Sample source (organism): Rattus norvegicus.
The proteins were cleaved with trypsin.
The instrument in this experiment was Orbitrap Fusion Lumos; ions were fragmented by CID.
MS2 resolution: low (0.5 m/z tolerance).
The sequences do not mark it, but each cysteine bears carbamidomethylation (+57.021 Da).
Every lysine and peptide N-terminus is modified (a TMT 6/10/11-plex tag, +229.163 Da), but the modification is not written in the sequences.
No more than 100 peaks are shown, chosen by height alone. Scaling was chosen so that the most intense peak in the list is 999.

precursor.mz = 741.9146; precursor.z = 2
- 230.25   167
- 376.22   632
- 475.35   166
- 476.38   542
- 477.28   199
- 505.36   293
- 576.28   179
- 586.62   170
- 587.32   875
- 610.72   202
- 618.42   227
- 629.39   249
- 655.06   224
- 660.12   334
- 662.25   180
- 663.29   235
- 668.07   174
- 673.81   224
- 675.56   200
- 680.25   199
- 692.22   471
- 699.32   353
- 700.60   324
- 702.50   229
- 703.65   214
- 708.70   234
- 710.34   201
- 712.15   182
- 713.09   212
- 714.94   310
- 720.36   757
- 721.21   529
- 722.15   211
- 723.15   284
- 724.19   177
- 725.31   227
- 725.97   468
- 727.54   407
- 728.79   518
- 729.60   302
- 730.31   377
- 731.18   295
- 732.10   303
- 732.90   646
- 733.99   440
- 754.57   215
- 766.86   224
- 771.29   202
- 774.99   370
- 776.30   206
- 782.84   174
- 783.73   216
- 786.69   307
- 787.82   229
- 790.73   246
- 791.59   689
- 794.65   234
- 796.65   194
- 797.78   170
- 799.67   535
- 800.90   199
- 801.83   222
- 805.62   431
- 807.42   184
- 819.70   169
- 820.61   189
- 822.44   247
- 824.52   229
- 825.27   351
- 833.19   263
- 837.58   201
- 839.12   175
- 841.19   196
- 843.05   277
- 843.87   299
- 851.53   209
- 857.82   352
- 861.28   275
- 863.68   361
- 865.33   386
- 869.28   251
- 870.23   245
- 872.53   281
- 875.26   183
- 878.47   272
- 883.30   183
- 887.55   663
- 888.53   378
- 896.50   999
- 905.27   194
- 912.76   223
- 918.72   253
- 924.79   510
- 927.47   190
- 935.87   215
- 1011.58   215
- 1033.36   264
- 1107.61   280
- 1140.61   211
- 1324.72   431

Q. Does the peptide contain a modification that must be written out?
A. No, none.

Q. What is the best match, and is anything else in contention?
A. LEDFMIEK
Reliability: 0.99
Alternatives: n/a

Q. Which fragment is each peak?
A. 376.22 y1 | 505.36 y2 | 618.42 y3 | 896.50 y5 | 1011.58 y6 | 1140.61 y7 | 587.32 b3 | 865.33 b5 | 1107.61 b7 | 878.47 y5-H2O | 732.90 precursor-H2O++

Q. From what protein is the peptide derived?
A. Cytochrome P450 2A1 (Cyp2a1, P11711), residues 243 to 250; it is shared, with other genes numbering 1.

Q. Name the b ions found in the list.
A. b3, b5 and b7.

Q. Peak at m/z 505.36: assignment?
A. That peak, m/z 505.36, is y2: the last 2 residues (EK), charge 1+.

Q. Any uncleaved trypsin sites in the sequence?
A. Zero.